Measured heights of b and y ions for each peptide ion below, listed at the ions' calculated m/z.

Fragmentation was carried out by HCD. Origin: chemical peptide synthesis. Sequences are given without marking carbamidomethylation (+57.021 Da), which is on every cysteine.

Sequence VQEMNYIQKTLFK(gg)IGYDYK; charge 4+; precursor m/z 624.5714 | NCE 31
147.113 19 y1
228.134 42 b2
310.176 62 y2
357.177 11 b3
379.690 2 y6^2
425.203 9 y3
488.217 3 b4
500.759 8 y7^2
574.293 9 y8^2
577.654 9 y13^3
588.266 14 y4
602.260 9 b5
630.835 4 y9^2
645.288 100 y5
681.359 3 y10^2
713.703 3 y16^3
745.406 15 y11^2
756.717 5 y17^3
758.372 57 y6
765.324 13 b6
809.435 26 y12^2
865.977 27 y13^2
947.509 11 y14^2
1000.510 13 y7
1004.531 13 y15^2
1070.051 3 y16^2
1147.578 10 y8
1260.662 4 y9
1361.710 3 y10

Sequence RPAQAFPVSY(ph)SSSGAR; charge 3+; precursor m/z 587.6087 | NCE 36
175.119 13 y1
227.132 6 b4^2
246.156 4 y2
254.161 4 b2
262.651 9 b5^2
303.178 8 y3
325.198 2 b3
336.185 11 b6^2
384.711 6 b7^2
390.210 12 y4
447.671 6 y8^2
453.257 17 b4
477.242 17 y5
524.294 71 b5
545.732 15 y10^2
564.274 36 y6
671.362 100 b6
807.303 16 y7
867.484 13 b8
894.335 89 y8
954.516 1 b9
993.404 24 y9
1090.456 29 y10

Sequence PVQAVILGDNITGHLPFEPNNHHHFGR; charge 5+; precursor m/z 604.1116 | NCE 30
175.119 2 y1
197.128 7 b2
232.140 3 y2
325.187 35 b3
327.167 7 y5^2
372.513 4 y9^3
379.209 10 y3
395.696 3 y6^2
396.224 64 b4
452.718 3 y7^2
495.293 86 b5
496.901 3 y12^3
516.268 20 y4
558.266 55 y9^2
599.289 3 y15^3
608.377 57 b6
622.787 3 y10^2
632.972 24 y16^3
653.327 18 y5
670.666 9 y17^3
696.321 4 y11^2
708.681 13 y18^3
721.461 2 b7
744.848 100 y12^2
747.023 13 y19^3
766.030 57 y20^3
790.386 4 y6
801.390 29 y13^2
803.725 33 y21^3
841.419 3 y22^3
869.919 9 y14^2
898.430 11 y15^2
948.954 19 y16^2
1115.524 11 y9
1488.688 4 y12

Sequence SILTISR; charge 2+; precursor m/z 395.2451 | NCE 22
175.119 1 y1
201.123 31 b2
262.151 3 y2
295.187 7 y5^2
314.207 4 b3
375.235 10 y3
415.255 1 b4
476.283 34 y4
589.367 100 y5